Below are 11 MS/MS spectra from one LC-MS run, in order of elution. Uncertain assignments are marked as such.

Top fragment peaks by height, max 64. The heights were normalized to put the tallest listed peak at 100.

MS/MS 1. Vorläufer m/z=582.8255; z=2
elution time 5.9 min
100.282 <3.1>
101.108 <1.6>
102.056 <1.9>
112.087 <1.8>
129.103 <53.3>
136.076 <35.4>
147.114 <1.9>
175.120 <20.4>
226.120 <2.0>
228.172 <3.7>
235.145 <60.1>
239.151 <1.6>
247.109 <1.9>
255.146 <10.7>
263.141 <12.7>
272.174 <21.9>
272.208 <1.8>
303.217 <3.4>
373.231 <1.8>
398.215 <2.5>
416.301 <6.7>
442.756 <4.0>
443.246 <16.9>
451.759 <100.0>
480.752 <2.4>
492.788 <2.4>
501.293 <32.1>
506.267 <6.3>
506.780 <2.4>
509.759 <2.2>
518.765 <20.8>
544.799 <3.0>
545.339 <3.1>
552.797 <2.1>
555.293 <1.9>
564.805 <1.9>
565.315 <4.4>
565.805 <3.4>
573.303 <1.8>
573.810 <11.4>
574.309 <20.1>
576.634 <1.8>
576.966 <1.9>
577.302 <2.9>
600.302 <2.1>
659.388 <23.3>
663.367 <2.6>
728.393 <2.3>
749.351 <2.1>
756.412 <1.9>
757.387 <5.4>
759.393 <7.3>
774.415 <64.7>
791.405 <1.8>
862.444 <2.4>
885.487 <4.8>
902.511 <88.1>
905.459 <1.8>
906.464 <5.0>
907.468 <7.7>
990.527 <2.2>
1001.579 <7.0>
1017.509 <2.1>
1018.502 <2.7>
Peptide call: YVKDNELKR - very strong, 99%
Modifications: none
Chemical formula: C51H85N15O16
Theoretical neutral mass: 1163.6299 Da
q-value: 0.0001
Peak identities: y1 at 175.120 | y2 at 303.217 | y3 at 416.301 | y4 at 545.339 | y5 at 659.388 | y6 at 774.415 | y7 at 902.511 | y7++ at 451.759 | y8 at 1001.579 | y8++ at 501.293 | b2 at 263.141 | b4 at 506.267 | b6 at 749.351 | b8 at 990.527 | y6-H2O at 756.412 | y6-NH3 at 757.387 | y7-NH3 at 885.487 | y7-H2O++ at 442.756 | y7-NH3++ at 443.246 | a2 at 235.145 | precursor-NH3++ at 574.309 | int VK at 228.172 | Imm-K at 101.108 | Imm-E at 102.056 | Imm-R-NH3 at 112.087 | Imm-Y at 136.076

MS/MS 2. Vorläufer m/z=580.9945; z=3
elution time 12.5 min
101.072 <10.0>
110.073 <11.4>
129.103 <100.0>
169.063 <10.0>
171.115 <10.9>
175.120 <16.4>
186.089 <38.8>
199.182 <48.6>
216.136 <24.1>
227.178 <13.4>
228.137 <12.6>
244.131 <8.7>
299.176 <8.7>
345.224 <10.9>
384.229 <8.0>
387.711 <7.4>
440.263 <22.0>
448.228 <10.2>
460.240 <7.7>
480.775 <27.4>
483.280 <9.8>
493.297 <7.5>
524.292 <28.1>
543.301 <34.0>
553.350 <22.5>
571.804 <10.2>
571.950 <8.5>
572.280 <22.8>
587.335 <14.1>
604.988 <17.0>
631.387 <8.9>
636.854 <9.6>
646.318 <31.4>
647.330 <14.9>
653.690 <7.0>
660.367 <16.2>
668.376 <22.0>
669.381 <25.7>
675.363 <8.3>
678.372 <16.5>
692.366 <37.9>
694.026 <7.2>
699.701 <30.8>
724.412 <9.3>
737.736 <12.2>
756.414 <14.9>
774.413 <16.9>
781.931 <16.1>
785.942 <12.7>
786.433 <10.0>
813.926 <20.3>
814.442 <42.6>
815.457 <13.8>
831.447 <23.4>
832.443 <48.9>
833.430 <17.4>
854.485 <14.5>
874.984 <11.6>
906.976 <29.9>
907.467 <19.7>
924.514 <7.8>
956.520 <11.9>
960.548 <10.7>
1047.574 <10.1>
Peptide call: IGGLQKQEIKGEDGLR - very strong, 99%
Modifications: none
Chemical formula: C74H129N23O25
Theoretical neutral mass: 1739.9530 Da
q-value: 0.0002
Peak identities: y1 at 175.120 | y3 at 345.224 | y6 at 646.318 | y7 at 774.413 | y7++ at 387.711 | y11++ at 636.854 | y14++ at 785.942 | y14+++ at 524.292 | y15++ at 814.442 | y15+++ at 543.301 | b2 at 171.115 | b3 at 228.137 | b8 at 854.485 | y5-NH3 at 572.280 | y7-H2O at 756.414 | y12-NH3++ at 692.366 | int GLQ at 299.176 | Imm-Q at 101.072

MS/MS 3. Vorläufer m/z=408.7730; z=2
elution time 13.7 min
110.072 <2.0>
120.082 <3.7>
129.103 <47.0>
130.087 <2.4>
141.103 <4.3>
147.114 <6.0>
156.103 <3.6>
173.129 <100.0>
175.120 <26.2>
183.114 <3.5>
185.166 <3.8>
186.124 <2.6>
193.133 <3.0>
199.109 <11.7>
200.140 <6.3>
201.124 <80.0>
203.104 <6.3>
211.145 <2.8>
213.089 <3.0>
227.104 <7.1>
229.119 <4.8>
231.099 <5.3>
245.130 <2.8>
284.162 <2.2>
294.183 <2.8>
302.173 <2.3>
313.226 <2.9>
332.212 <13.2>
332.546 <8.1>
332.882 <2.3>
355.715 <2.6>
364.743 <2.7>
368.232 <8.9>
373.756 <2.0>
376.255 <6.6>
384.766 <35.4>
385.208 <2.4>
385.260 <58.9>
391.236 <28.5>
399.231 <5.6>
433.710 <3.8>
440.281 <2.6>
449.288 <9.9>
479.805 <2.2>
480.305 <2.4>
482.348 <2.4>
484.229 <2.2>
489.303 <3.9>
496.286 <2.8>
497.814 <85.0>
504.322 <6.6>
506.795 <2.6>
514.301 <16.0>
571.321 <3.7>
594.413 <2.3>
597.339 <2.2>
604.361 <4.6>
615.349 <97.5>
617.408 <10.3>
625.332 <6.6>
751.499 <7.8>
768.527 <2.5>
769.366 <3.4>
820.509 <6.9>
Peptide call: AKIIPFK - strong, 90%
Modifications: none
Chemical formula: C41H69N9O8
Theoretical neutral mass: 815.5269 Da
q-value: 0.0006
Peak identities: y1 at 147.114 | y2 at 294.183 | y3 at 391.236 | y4 at 504.322 | y5 at 617.408 | b2 at 200.140 | b3 at 313.226 | y1-H2O at 129.103 | y1-NH3 at 130.087 | y6-NH3++ at 364.743 | b2-NH3 at 183.114 | Imm-F at 120.082

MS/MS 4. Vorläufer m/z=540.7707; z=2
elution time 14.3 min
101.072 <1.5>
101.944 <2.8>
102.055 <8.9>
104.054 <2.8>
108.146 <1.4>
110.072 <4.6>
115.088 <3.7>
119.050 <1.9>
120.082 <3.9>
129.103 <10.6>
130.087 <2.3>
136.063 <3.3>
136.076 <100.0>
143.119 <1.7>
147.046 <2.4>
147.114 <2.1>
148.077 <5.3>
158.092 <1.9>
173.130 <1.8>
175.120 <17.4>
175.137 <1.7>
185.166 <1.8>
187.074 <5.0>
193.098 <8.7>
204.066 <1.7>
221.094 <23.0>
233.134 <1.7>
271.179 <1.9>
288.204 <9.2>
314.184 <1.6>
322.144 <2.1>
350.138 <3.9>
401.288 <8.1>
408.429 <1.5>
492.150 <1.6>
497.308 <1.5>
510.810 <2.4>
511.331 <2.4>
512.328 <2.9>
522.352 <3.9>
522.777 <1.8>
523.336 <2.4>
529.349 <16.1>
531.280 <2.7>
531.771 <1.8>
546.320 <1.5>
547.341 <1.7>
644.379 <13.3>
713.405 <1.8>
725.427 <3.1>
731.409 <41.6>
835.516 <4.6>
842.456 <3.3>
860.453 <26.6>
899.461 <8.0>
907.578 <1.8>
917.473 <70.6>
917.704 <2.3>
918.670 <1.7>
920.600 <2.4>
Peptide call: YGESDQIIR - very strong, 99%
Modifications: none
Chemical formula: C46H73N13O17
Theoretical neutral mass: 1079.5247 Da
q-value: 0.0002
Peak identities: y1 at 175.120 | y2 at 288.204 | y3 at 401.288 | y4 at 529.349 | y5 at 644.379 | y6 at 731.409 | y7 at 860.453 | y8 at 917.473 | b2 at 221.094 | b3 at 350.138 | y1-NH3 at 158.092 | y2-NH3 at 271.179 | y6-H2O at 713.405 | y8-H2O at 899.461 | a2 at 193.098 | a3 at 322.144 | precursor-H2O++ at 531.771 | int GE at 187.074 | Imm-Q at 101.072 | Imm-E at 102.055 | Imm-Y at 136.076

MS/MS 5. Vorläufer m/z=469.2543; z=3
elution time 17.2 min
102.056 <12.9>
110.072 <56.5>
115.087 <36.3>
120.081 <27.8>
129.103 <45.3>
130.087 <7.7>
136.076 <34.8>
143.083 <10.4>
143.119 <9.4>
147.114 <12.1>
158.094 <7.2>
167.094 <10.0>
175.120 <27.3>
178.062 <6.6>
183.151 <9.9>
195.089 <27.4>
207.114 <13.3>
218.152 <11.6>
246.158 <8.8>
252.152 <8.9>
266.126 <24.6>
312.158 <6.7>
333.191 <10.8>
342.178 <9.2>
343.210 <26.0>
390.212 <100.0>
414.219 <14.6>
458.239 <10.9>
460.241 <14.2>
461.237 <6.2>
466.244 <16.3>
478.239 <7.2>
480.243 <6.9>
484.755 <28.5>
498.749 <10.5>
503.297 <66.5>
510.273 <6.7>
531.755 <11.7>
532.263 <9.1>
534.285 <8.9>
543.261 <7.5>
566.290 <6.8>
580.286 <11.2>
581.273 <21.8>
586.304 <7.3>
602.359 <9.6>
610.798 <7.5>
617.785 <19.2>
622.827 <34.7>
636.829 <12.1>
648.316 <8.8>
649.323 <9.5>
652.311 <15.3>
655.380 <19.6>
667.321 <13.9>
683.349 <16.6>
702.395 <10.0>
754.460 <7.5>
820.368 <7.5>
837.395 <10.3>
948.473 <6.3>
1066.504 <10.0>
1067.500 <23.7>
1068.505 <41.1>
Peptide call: KGQVLEVADGYAR - strong, 90%
Modifications: none
Chemical formula: C61H100N18O20
Theoretical neutral mass: 1404.7361 Da
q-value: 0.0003
Peak identities: y1 at 175.120 | y2 at 246.158 | y4 at 466.244 | y5 at 581.273 | y6 at 652.311 | b6 at 655.380 | b7 at 754.460 | y1-NH3 at 158.094 | Imm-E at 102.056 | Imm-Y at 136.076
Probably mixed in: YLHEGGYKGGPIVIGSAR/4 at m/z 469.26, with y3 at 333.191 | y4 at 390.212 | b3 at 414.219 | y5 at 503.297 | b4 at 543.261 | b7 at 820.368

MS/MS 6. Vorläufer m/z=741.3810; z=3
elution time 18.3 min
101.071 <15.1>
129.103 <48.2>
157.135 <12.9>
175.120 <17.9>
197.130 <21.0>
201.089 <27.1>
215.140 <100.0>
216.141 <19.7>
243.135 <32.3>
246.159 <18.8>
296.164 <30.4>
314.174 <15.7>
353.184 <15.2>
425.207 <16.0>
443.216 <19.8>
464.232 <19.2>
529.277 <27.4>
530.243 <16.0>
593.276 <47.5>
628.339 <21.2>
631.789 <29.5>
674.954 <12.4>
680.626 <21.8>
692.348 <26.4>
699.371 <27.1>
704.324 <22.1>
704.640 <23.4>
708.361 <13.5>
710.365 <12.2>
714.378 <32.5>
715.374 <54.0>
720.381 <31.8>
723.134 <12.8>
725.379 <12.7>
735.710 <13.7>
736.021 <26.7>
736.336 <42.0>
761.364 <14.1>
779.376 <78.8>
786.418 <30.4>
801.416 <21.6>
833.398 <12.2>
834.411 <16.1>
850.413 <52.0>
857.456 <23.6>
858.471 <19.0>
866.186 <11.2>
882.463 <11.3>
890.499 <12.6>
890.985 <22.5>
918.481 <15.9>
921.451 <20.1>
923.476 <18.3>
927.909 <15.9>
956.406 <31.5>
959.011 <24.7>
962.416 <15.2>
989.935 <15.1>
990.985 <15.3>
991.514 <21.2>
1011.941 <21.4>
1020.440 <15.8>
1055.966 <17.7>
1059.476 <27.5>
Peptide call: EIAELKM[+15.9949]KDLNAASVEAAM[+15.9949]R - very strong, 99%
Modifications: oxidation on M7 and oxidation on M19
Chemical formula: C92H160N26O33S2
Theoretical neutral mass: 2221.1083 Da
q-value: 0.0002
Peak identities: y1 at 175.120 | y4 at 464.232 | y5 at 593.276 | y6 at 692.348 | y7 at 779.376 | y8 at 850.413 | y9 at 921.451 | b2 at 243.135 | b3 at 314.174 | b4 at 443.216 | y5-CH4SO at 529.277 | y7-CH4SO at 715.374 | y7-H2O at 761.364 | y8-CH4SO at 786.418 | y9-CH4SO at 857.456 | b3-H2O at 296.164 | b4-H2O at 425.207 | a2 at 215.140 | precursor-NH3+++ at 735.710

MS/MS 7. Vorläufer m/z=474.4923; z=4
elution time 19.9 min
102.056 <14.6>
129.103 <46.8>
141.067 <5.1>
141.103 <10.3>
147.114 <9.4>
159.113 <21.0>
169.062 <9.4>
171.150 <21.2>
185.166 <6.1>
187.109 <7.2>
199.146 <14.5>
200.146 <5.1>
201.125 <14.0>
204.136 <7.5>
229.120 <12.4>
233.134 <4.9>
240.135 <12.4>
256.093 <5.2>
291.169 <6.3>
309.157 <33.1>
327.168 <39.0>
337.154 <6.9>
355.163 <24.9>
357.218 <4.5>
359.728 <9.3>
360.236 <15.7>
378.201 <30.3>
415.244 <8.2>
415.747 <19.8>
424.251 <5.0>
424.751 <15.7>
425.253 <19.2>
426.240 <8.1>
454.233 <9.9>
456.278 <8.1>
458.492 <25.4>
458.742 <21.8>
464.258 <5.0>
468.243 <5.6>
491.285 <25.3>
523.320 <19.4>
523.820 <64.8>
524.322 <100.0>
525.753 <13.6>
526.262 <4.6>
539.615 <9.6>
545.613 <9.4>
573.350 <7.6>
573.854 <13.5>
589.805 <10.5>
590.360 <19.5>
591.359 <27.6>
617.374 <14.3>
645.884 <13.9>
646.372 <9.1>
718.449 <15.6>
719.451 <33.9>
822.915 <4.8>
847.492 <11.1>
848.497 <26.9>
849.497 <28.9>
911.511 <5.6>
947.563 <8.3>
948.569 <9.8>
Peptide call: M[+15.9949]IEDVLKDSEERMRK - strong, 90%
Modifications: oxidation on M1
Chemical formula: C77H135N23O28S2
Theoretical neutral mass: 1893.9288 Da
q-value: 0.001
Peak identities: y1 at 147.114 | y4 at 590.360 | y7++ at 468.243 | y8++ at 525.753 | y9++ at 589.805 | y11+++ at 464.258 | y13+++ at 545.613 | y1-H2O at 129.103 | a2 at 233.134 | precursor-CH4SO++++ at 458.492 | Imm-E at 102.056 | precursor-CH4SO++++ isotope at 458.742
Probably mixed in: EGSVVVEKVLSSGK/3 at m/z 473.27, with y2 at 204.136 | y3 at 291.169 | y4 at 378.201 | y5 at 491.285 | y7 at 718.449 | y8 at 847.492

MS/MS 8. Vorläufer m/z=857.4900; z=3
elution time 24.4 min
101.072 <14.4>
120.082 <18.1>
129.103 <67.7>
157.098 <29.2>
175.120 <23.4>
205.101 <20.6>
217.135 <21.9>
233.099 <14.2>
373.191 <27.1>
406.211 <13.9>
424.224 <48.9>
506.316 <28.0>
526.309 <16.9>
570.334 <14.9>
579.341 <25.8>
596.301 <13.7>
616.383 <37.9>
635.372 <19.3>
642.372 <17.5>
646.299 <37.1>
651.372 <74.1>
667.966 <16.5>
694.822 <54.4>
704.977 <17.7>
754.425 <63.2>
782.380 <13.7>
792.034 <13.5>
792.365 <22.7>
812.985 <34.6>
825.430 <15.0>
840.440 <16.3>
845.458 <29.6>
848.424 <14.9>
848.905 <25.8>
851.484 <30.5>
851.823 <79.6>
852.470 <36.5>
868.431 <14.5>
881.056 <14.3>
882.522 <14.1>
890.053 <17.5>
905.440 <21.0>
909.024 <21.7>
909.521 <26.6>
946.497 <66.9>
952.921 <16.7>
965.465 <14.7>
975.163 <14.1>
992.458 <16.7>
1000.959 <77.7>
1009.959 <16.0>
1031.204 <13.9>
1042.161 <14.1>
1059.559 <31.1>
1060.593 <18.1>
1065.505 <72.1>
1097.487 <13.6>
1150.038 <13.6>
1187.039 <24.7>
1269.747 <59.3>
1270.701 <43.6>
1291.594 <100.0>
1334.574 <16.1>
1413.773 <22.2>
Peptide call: GRNVVLDKKFGSPLITNDGVTIAR - strong, 90%
Modifications: none
Chemical formula: C113H192N34O34
Theoretical neutral mass: 2569.4340 Da
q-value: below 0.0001
Peak identities: y1 at 175.120 | y6 at 616.383 | y8 at 845.458 | y9 at 946.497 | y12 at 1269.747 | y12++ at 635.372 | y14 at 1413.773 | y17++ at 909.024 | b5 at 526.309 | b7 at 754.425 | b8 at 882.522 | b10++ at 579.341 | b12++ at 651.372 | b15++ at 812.985 | b10-H2O++ at 570.334 | b12-H2O++ at 642.372 | precursor-H2O+++ at 851.484 | precursor-NH3+++ at 851.823 | Imm-F at 120.082 | y17++ isotope at 909.521

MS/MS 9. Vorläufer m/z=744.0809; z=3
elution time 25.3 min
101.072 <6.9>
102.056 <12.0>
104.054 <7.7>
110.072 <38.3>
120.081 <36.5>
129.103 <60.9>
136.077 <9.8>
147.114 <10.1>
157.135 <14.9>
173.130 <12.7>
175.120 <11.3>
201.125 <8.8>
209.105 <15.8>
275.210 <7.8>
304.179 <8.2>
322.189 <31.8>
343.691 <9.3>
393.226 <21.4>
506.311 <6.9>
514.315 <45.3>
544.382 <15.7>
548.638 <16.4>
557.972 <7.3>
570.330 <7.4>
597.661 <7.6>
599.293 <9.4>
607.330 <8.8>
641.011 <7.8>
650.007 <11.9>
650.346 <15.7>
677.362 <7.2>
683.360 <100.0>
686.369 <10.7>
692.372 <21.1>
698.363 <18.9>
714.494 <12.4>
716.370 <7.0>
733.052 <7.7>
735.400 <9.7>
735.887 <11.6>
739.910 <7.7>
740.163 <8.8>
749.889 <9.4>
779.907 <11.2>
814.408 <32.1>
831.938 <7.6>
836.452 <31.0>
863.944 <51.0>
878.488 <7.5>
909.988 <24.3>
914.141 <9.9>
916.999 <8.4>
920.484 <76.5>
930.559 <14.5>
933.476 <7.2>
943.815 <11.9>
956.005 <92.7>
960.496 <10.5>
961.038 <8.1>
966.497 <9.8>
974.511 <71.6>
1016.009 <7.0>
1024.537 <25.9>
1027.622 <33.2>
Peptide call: LAGGVAVIQVGAATETEMKEKK - weak, 60%; other - weak, 40%
Peak identities: y1 at 147.114 | y2 at 275.210 | y15++ at 831.938 | y17++ at 916.999 | y1-H2O at 129.103 | a2 at 157.135 | Imm-Q at 101.072 | Imm-E at 102.056 | Imm-M at 104.054

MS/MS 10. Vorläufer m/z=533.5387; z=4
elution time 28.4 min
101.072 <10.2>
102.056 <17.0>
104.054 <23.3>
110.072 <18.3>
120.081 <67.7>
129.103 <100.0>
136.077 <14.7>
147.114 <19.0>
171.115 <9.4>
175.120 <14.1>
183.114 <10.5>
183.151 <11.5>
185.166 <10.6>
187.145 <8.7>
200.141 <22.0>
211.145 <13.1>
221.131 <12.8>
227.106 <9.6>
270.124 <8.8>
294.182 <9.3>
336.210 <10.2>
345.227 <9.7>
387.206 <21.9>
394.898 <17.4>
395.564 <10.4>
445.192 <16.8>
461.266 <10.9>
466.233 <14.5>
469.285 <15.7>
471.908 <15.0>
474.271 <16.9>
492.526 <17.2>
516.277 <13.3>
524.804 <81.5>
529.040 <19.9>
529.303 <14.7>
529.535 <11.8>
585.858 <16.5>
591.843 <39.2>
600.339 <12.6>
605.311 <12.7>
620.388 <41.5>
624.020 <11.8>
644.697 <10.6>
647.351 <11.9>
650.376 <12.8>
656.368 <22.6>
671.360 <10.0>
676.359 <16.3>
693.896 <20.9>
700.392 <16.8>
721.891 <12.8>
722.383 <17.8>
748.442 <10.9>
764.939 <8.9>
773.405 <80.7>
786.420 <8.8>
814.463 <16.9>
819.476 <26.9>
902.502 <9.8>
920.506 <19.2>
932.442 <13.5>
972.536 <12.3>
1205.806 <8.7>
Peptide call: QWFVKMEPLAKPAMEAVR - very strong, 99%
Modifications: none
Chemical formula: C98H155N25O24S2
Theoretical neutral mass: 2130.1118 Da
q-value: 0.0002
Peak identities: y1 at 175.120 | y3 at 345.227 | y4 at 474.271 | y5 at 605.311 | y7 at 773.405 | y7++ at 387.206 | y9 at 972.536 | y11++ at 591.843 | y11+++ at 394.898 | y12++ at 656.368 | y13++ at 721.891 | b3-NH3 at 445.192 | b7-NH3 at 932.442 | b7-H2O++ at 466.233 | a1 at 101.072 | precursor-H2O++++ at 529.040 | Imm-E at 102.056 | Imm-M at 104.054 | Imm-F at 120.081

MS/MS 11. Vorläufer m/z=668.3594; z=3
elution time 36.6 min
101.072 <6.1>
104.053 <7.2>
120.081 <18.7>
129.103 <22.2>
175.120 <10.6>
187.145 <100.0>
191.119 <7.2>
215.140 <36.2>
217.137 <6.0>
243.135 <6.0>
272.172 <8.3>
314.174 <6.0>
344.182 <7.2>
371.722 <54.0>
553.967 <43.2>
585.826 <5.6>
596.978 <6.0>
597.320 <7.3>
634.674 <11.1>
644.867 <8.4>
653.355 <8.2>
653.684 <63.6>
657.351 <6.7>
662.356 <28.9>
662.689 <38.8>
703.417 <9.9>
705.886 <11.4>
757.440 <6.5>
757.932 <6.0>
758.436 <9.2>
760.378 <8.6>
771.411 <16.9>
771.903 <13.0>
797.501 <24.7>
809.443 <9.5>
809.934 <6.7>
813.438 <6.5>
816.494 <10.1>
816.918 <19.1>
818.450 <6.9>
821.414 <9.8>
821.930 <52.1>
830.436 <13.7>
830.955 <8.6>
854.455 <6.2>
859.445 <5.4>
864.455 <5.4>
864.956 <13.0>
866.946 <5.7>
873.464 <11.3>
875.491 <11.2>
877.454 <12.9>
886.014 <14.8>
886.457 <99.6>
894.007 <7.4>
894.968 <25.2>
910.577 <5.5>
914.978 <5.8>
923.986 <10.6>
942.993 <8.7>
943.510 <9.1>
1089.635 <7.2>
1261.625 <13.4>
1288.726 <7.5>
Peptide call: TLETMTRWLESLRNPR - strong, 90%
Modifications: none
Chemical formula: C86H143N27O26S
Theoretical neutral mass: 2002.0418 Da
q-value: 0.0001
Peak identities: y1 at 175.120 | y2 at 272.172 | y6++ at 371.722 | y9++ at 585.826 | y13++ at 830.436 | y13+++ at 553.967 | y14++ at 894.968 | y14+++ at 596.978 | y15+++ at 634.674 | b2 at 215.140 | b3 at 344.182 | b10 at 1261.625 | b15++ at 914.978 | y7-NH3 at 854.455 | y11-NH3++ at 705.886 | y12-NH3++ at 771.411 | y13-NH3++ at 821.930 | y14-NH3++ at 886.457 | y15-NH3++ at 942.993 | a2 at 187.145 | precursor-H2O+++ at 662.356 | precursor-NH3+++ at 662.689 | int LE at 243.135 | Imm-M at 104.053

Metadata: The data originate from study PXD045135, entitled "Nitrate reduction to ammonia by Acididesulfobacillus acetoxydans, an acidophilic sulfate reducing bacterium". Biological source: Acididesulfobacillus acetoxydans. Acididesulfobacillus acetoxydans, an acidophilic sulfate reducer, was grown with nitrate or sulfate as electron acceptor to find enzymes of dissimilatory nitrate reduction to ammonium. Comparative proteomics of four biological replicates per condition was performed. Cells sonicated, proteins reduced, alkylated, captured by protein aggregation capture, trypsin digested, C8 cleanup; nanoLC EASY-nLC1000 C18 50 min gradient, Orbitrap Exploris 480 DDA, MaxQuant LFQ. The sample: strain: DSM 29876; material: cells; medium: anoxic basal medium with glycerol and yeast extract; time: mid-exponential phase; treatment: sulfate as electron acceptor (20 mM sulfate). The proteins underwent trypsin digestion. Instrument: Orbitrap Exploris 480; fragmentation: HCD.